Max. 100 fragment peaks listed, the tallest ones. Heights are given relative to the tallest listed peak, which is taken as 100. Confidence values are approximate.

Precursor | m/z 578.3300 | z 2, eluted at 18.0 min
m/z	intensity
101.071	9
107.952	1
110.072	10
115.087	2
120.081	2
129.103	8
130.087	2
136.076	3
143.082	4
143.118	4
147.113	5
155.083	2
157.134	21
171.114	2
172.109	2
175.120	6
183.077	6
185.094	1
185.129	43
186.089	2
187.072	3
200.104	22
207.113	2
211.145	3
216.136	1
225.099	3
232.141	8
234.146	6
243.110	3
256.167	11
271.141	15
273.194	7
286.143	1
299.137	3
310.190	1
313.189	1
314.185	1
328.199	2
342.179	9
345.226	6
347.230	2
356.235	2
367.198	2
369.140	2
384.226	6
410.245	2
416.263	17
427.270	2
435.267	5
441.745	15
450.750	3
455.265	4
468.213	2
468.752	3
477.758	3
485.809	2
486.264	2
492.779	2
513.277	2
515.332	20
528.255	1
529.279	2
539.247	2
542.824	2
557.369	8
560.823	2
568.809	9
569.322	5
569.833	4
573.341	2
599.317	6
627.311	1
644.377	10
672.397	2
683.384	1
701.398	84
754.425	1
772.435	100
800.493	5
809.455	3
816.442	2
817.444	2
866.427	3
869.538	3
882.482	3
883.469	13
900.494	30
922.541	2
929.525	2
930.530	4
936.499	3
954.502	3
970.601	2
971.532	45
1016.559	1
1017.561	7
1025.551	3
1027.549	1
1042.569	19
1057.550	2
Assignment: IAAQAGEVALGR, very high, 99%
Mods: none; Elemental formula: C49H86N16O16; Monoisotopic mass: 1154.6408 Da; Error: +4.0 ppm; Explained intensity: 76%; Cleavages seen: 11 of 11; Organism: Nitratidesulfovibrio vulgaris; Residues whose order the peaks leave open: none
Labelled peaks: 101.07 imm Q | 115.09 int AA-CO | 143.08 int AA | 143.12 int VA-CO | 157.13 a2 | 171.11 int VA | 172.11 int AQ-CO | 175.12 y1 | 185.13 b2 | 187.07 int GE | 200.10 int AQ | 232.14 y2 | 256.17 b3 | 271.14 int AAQ | 286.14 int GEV | 328.20 y3-NH3 | 342.18 int AAQA | 345.23 y3 | 367.20 b4-NH3 | 384.23 b4 | 416.26 y4 | 427.27 a5 | 441.75 y9-H2O 2+ | 450.75 y9 2+ | 455.27 b5 | 477.76 y10-NH3 2+ | 486.26 y10 2+ | 513.28 y11-NH3 2+ | 515.33 y5 | 569.32 precursor-H2O 2+ | 644.38 y6 | 683.38 y7-H2O | 701.40 y7 | 754.43 y8-H2O | 772.44 y8 | 882.48 y9-H2O | 883.47 y9-NH3 | 900.49 y9 | 954.50 y10-NH3 | 971.53 y10 | 1025.55 y11-NH3 | 1042.57 y11

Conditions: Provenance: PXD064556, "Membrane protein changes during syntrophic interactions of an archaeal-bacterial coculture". Species in the dataset: Nitratidesulfovibrio vulgaris str. Hildenborough and Methanococcus maripaludis S2. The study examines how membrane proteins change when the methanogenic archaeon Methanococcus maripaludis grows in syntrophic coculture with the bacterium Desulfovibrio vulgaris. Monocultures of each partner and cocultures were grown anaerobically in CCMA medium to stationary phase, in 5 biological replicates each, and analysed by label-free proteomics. Sample details: material: whole cells; medium: CCMA medium, anaerobic, 37 °C; time: stationary phase. Protein digestion was performed with trypsin. The mass spectrometer used was Orbitrap Exploris 480, with HCD as the fragmentation method.